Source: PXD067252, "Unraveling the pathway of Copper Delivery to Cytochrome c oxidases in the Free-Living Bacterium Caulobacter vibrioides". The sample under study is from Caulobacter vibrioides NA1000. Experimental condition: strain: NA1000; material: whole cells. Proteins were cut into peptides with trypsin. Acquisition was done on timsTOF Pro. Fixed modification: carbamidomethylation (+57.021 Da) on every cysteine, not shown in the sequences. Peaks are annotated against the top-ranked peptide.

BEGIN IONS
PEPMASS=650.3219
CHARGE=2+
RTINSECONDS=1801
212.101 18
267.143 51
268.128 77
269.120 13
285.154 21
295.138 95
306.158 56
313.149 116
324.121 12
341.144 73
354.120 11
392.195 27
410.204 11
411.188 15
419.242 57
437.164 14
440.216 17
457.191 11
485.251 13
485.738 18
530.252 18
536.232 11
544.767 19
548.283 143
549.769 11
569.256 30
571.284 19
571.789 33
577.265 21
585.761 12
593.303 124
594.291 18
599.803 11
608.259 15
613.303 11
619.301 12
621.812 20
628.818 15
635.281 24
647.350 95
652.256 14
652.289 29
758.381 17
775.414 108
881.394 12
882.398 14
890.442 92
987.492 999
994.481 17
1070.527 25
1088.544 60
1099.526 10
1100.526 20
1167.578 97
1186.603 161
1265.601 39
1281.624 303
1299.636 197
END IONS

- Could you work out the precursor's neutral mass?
  1298.629 Da, i.e. (m/z − 1.00728) × 2.

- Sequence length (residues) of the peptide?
  A total of 12 residues.

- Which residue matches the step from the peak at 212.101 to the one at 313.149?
  The observed gap, 101.048, agrees with the residue mass of threonine (T), 101.048.

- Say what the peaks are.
  306.16: y2
419.24: y3
548.28: y4
647.35: y5
775.41: y6
890.44: y7
987.49: y8
1088.54: y9
544.77: y9++
593.30: y10++
621.81: y11++
212.10: b3
313.15: b4
410.20: b5
881.39: b9
994.48: b10
758.38: y6-NH3
485.25: y8-H2O++
485.74: y8-NH3++
1070.53: y9-H2O
1167.58: y10-H2O
613.30: y11-NH3++
295.14: b4-H2O
392.20: b5-H2O
635.28: b7-H2O
285.15: a4
1299.64: p
341.14: internal PDQ
411.19: internal PTPD
569.26: internal PDQVE

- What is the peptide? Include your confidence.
  GGPTPDQVEIMR, 0.99

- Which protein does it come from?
  Phosphatase (CCNA_00973, A0A0H3C6T6), residues 69 to 80.

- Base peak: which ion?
  m/z 987.492 is y8: the last 8 residues (PDQVEIMR), charge 1+.